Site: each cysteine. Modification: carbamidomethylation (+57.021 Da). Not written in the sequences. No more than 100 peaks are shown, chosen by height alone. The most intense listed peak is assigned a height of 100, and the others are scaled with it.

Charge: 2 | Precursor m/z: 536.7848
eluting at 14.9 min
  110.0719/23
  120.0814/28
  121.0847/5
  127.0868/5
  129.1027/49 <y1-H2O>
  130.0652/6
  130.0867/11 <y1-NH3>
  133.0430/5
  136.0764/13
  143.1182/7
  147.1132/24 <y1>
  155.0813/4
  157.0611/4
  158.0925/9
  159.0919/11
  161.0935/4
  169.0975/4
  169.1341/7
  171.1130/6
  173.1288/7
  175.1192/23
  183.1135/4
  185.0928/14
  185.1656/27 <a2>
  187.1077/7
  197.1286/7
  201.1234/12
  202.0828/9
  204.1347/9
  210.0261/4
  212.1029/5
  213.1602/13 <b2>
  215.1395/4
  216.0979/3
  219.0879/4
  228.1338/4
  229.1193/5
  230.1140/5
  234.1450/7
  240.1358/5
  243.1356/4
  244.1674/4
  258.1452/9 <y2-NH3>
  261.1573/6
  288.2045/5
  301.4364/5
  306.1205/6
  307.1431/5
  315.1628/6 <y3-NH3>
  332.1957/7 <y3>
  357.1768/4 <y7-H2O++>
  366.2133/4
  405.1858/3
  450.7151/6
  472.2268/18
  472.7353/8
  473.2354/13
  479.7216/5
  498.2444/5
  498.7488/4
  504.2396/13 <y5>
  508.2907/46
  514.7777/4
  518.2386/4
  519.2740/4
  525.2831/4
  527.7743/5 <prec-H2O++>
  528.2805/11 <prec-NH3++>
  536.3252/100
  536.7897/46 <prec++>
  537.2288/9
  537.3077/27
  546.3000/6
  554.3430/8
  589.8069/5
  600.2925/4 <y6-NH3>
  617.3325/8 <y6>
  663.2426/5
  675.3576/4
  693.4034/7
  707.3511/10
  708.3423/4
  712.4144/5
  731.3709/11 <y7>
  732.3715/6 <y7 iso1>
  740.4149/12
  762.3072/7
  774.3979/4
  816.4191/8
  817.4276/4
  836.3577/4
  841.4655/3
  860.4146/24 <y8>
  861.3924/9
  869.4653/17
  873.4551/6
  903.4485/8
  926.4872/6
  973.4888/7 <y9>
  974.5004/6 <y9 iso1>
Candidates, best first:
1. VLENLGDGQK	confident
Molecular formula: C45H77N13O17 | Calculated monoisotopic mass: 1071.5560 Da | Precursor mass error: -0.9 ppm | Explained intensity: 29% | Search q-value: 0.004 | Protein: Plastin-3 (pls3, Q6DG81) | Taxon: Danio rerio | Peptide ends: one end was not made by the enzyme | Order taken from the database: G6-D7, G8-Q9

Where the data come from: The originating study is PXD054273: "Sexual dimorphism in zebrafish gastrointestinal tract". Derived from Danio rerio. Sample details: material: gastrointestinal tract. Digestion was done with trypsin. The instrument in this experiment was Q Exactive HF; ions were fragmented by HCD.